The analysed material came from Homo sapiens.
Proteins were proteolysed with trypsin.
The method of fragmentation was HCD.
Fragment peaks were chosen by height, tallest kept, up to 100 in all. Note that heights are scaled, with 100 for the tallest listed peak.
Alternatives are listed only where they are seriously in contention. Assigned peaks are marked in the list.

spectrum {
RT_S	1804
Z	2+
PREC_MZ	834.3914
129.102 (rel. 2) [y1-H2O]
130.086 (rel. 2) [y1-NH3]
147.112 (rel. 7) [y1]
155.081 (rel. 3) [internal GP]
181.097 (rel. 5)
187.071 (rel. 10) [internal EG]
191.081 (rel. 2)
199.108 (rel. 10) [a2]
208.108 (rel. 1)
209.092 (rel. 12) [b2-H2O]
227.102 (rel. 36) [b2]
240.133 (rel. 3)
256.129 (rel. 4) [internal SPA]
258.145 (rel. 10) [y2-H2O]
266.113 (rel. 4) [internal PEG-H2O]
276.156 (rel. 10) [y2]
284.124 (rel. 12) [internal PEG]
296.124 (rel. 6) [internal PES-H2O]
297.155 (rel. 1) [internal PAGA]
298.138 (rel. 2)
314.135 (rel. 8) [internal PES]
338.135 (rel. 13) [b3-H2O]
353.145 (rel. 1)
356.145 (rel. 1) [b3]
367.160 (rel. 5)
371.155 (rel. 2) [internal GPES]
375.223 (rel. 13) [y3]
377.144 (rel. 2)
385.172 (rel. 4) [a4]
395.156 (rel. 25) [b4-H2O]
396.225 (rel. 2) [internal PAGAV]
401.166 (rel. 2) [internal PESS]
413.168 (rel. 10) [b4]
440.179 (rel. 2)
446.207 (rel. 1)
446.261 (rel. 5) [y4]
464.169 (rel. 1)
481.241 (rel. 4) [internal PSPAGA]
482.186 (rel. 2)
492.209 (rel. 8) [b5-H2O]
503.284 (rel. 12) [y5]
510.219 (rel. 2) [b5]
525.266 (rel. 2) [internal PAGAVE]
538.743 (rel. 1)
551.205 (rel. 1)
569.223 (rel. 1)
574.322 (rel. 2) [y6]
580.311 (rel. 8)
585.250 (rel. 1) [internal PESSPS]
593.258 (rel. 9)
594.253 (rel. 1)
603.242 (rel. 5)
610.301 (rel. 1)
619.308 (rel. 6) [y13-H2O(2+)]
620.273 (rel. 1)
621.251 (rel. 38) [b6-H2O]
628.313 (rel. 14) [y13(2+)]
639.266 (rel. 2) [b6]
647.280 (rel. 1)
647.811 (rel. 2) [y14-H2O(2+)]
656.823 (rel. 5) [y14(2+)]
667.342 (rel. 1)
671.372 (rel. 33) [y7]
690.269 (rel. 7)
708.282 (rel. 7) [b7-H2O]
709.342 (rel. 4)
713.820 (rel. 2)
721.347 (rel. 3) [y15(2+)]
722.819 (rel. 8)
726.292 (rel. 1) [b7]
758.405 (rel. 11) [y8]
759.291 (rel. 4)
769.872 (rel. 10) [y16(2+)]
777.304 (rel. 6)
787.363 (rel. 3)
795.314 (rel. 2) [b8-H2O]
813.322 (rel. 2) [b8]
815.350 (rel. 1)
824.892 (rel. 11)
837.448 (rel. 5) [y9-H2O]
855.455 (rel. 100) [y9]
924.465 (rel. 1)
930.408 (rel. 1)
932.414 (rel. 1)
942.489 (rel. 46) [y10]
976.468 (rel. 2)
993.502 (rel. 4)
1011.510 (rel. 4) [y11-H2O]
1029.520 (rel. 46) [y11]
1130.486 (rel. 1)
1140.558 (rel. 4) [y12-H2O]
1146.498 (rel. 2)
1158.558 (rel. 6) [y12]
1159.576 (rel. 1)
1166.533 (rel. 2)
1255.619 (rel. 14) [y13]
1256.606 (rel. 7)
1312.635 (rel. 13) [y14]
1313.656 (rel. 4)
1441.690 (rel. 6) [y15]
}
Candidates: {"Q[Deamidated]PEGPESSPSPAGAVEK": 0.99}
Formula: C70H110N18O29
Calculated monoisotopic mass: 1666.7686 Da
Bonds covered: 16 of 16
Protein match: Killer cell lectin-like receptor subfamily G member 2 (KLRG2, A4D1S0)
Protein positions: 40-56
Organism: Homo sapiens
Observed mass: 1666.768 Da
Stretches of unproven order: none